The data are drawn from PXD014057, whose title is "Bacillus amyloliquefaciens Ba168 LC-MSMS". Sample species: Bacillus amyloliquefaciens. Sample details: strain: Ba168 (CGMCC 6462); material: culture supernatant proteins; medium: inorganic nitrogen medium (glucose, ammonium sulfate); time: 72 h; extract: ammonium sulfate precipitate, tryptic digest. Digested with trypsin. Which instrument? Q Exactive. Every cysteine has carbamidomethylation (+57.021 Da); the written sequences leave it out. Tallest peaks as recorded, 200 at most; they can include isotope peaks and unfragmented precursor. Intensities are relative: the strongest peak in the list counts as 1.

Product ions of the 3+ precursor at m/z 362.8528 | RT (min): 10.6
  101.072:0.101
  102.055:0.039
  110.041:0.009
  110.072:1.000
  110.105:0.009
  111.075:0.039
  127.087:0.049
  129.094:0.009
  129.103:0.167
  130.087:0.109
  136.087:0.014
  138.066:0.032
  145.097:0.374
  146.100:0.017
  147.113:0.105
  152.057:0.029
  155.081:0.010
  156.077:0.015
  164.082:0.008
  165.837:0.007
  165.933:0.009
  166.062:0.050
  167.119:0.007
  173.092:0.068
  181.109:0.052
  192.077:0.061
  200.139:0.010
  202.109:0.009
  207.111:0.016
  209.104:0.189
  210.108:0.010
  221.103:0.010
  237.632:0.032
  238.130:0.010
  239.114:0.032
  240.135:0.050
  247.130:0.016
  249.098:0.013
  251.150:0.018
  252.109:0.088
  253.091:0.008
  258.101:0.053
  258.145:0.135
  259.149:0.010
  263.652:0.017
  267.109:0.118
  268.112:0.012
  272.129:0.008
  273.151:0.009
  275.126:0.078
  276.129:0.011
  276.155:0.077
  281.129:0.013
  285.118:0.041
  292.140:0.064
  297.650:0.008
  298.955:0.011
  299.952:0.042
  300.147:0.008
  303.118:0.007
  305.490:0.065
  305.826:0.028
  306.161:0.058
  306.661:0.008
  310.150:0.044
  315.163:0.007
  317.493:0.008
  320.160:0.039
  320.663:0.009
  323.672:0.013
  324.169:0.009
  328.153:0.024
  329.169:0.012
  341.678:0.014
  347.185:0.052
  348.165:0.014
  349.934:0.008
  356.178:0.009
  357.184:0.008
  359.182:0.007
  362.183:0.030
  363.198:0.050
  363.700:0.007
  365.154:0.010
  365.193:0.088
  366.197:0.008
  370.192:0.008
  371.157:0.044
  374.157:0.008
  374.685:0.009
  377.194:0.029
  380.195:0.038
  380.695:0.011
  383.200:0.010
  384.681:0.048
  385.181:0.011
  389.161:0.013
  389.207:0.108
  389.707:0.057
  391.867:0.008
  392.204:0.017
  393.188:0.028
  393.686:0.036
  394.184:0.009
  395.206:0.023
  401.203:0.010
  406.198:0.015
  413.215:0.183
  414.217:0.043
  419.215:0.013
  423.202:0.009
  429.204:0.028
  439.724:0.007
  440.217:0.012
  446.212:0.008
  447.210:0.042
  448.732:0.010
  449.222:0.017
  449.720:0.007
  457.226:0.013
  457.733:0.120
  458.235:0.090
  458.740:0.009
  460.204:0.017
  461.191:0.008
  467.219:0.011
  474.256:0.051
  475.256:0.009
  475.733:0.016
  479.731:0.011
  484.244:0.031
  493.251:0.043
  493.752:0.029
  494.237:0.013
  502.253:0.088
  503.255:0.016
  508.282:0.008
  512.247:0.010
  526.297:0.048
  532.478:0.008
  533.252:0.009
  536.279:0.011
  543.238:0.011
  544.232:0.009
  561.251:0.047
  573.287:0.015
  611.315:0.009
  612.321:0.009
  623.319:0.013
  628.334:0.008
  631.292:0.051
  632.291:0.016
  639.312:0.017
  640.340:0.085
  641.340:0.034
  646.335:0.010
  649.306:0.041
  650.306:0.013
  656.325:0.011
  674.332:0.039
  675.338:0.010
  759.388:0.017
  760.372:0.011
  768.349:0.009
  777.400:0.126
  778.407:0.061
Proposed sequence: TAHHNIHEK
Confidence: very strong
Competing matches: none
PTMs: none
Monoisotopic mass: 1085.5366 Da
Error: -0.1 ppm
Explained intensity: 73%
Cleavages seen: 8 of 8
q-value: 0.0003
Source protein: Glucose-6-phosphate isomerase (pgi, A0AAP7N815)
Taxon: Bacillus amyloliquefaciens
Measured neutral mass: 1085.537 Da
Order not fixed by the main ion series: none
Labelled peaks: 147.113 [y1]; 276.155 [y2]; 413.215 [y3]; 207.111 [y3^2]; 526.297 [y4]; 263.652 [y4^2]; 640.340 [y5]; 777.400 [y6]; 389.207 [y6^2]; 457.733 [y7^2]; 305.490 [y7^3]; 493.251 [y8^2]; 329.169 [y8^3]; 173.092 [b2]; 310.150 [b3]; 447.210 [b4]; 561.251 [b5]; 281.129 [b5^2]; 674.332 [b6]; 406.198 [b7^2]; 129.103 [y1-H2O]; 130.087 [y1-NH3]; 258.145 [y2-H2O]; 395.206 [y3-H2O]; 508.282 [y4-H2O]; 623.319 [y5-NH3]; 759.388 [y6-H2O]; 760.372 [y6-NH3]; 380.195 [y6-H2O^2]; 448.732 [y7-H2O^2]; 449.222 [y7-NH3^2]; 484.244 [y8-H2O^2]; 155.081 [b2-H2O]; 292.140 [b3-H2O]; 429.204 [b4-H2O]; 543.238 [b5-H2O]; 544.232 [b5-NH3]; 272.129 [b5-H2O^2]; 656.325 [b6-H2O]; 145.097 [a2]; 419.215 [a4]; 181.109 [int AH-CO]; 209.104 [int AH]; 239.114 [int HE-CO]; 247.130 [int HH-CO]; 249.098 [int HE-H2O]; 251.150 [int IH]; 252.109 [int HN]; 267.109 [int HE]; 275.126 [int HH]; 365.193 [int HNI]; 460.204 [int AHHN]; 494.237 [int NIHE]; 502.253 [int HHNI]; 102.055 [imm(E)]; 110.072 [imm(H)]; 111.075 [imm(H) 13C]; 146.100 [a2 13C]; 210.108 [int AH 13C]; 259.149 [y2-H2O 13C]; 268.112 [int HE 13C]; 276.129 [int HH 13C]; 305.826 [y7^3 13C]; 366.197 [int HNI 13C]; 380.695 [y6-H2O^2 13C]; 389.707 [y6^2 13C]; 414.217 [y3 13C]; 449.720 [y7-NH3^2 13C]; 458.235 [y7^2 13C]; 458.740 [y7^2 13C2]; 493.752 [y8^2 13C]; 503.255 [int HHNI 13C]; 641.340 [y5 13C]; 675.338 [b6 13C]; 778.407 [y6 13C]